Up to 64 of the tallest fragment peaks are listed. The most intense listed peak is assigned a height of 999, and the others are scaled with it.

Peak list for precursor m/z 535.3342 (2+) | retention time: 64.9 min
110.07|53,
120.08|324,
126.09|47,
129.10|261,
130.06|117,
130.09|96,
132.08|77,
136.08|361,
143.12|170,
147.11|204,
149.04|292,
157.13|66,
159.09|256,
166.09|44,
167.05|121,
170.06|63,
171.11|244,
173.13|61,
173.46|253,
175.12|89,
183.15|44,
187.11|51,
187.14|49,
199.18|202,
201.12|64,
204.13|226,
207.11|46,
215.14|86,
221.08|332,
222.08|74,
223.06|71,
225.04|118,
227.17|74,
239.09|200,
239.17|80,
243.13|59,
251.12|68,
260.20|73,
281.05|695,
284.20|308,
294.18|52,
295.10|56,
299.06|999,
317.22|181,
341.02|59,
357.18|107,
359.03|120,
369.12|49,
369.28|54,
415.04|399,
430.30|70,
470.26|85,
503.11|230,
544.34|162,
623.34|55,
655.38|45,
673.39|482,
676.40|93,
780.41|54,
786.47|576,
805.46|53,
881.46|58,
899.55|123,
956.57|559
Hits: {"IAVELNILGK": "65%", "IAVLENILGK": "30%"}
The order of two neighbouring residues is in doubt.
Observed mass: 1068.654 Da
Fragment annotation, assuming the first:
110.07|53 ?,
120.08|324 ?,
126.09|47 ?,
129.10|261 y_1-18,
130.06|117 ?,
130.09|96 y_1-17,
132.08|77 ?,
136.08|361 ?,
143.12|170 ?,
147.11|204 y_1,
149.04|292 ?,
157.13|66 a_2,
159.09|256 ?,
166.09|44 ?,
167.05|121 ?,
170.06|63 ?,
171.11|244 ?,
173.13|61 ?,
173.46|253 ?,
175.12|89 ?,
183.15|44 ?,
187.11|51 y_2-17,
187.14|49 ?,
199.18|202 ?,
201.12|64 ?,
204.13|226 y_2,
207.11|46 ?,
215.14|86 ?,
221.08|332 ?,
222.08|74 ?,
223.06|71 ?,
225.04|118 ?,
227.17|74 ?,
239.09|200 ?,
239.17|80 ?,
243.13|59 ?,
251.12|68 ?,
260.20|73 ?,
281.05|695 ?,
284.20|308 b_3,
294.18|52 ?,
295.10|56 ?,
299.06|999 ?,
317.22|181 y_3,
341.02|59 ?,
357.18|107 ELN internal,
359.03|120 ?,
369.12|49 ?,
369.28|54 ?,
415.04|399 ?,
430.30|70 y_4,
470.26|85 ELNI internal,
503.11|230 ?,
544.34|162 y_5,
623.34|55 b_6-17,
655.38|45 ?,
673.39|482 ?,
676.40|93 ?,
780.41|54 ?,
786.47|576 y_7,
805.46|53 ?,
881.46|58 ?,
899.55|123 ?,
956.57|559 y_9

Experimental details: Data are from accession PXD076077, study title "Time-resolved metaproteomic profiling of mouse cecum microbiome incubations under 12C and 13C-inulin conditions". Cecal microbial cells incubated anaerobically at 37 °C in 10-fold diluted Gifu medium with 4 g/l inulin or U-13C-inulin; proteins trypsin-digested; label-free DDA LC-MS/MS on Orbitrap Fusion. Enzyme: trypsin. These are HCD spectra acquired on Orbitrap Fusion.